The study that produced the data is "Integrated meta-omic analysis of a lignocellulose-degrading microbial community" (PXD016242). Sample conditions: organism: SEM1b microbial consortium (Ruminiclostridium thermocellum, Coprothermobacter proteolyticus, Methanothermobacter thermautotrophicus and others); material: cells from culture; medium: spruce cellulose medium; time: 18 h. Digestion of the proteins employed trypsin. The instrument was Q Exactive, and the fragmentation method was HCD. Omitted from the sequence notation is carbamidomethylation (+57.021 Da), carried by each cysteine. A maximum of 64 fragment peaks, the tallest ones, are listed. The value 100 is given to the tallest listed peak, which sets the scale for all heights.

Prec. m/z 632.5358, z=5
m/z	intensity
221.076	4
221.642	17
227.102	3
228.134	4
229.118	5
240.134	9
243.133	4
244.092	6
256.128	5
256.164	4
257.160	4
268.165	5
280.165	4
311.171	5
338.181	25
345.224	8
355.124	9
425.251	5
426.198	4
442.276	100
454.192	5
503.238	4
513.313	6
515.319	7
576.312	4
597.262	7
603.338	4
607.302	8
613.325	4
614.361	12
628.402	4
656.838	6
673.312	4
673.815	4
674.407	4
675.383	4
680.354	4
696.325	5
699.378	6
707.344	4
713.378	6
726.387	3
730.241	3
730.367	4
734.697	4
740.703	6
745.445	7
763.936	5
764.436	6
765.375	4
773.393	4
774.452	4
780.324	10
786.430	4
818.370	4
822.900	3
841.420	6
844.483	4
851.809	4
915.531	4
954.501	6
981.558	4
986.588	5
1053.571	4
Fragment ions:
345.224  y3 +AVR
442.276  y4 +P
221.642  y4^2+
513.313  y5 +A
257.160  y5^2+
614.361  y6 +T
673.312  b11^2+
765.375  b13^2+ +LA
707.344  b18^3+
773.393  b20^3+ +VV
425.251  y4-NH3
240.134  b2-H2O
256.164  ALA internal
268.165  PAV internal
576.312  PELHV internal
675.383  PELHVV internal
673.815  b11^2+ isotope
Rank 1: EKDDIDKVW[+15.9949]EALANPELHVVVQTAPAVR
Confidence: 35%
Runners-up: none found